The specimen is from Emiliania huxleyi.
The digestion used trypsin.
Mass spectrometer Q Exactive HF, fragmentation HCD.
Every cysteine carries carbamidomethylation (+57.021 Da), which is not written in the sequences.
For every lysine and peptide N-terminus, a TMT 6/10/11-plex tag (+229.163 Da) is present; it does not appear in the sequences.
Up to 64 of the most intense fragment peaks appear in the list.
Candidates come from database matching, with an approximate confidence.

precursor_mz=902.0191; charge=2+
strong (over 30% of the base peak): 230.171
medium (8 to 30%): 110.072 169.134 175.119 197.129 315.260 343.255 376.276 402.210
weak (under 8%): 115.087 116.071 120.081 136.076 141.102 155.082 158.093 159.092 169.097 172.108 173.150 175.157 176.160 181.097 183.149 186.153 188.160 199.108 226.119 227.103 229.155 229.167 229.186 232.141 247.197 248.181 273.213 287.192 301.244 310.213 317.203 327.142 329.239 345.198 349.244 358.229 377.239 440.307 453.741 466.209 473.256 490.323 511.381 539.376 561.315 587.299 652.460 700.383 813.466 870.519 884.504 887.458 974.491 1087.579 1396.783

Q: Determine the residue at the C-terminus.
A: Arginine, symbol R.

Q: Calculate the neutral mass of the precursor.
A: 1802.024 Da, found by subtracting 1.00728 from the m/z and multiplying the difference by 2.

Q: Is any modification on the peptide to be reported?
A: Yes, this peptide has oxidation on M12.

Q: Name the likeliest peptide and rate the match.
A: LPVIISGTIVDM(ox)SGR
Estimated confidence: 99%

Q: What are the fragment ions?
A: 175.119 [y1], 232.141 [y2], 466.209 [y4], 343.255 [b1], 440.307 [b2], 539.376 [b3], 652.460 [b4], 158.093 [y1-NH3], 402.210 [y4-CH4SO], 887.458 [y9-CH4SO], 974.491 [y10-CH4SO], 1087.579 [y11-CH4SO], 1396.783 [y14-CH4SO], 315.260 [a1], 511.381 [a3], 310.213 [int. PVI], 230.171 [whole tag]

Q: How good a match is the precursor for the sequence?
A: m/z (calc) = 902.0160; error = +3.4 ppm.

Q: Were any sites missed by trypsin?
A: The peptide contains none.

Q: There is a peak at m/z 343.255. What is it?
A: mz=343.255; ion=b1; description=the first residue (L), charge 1+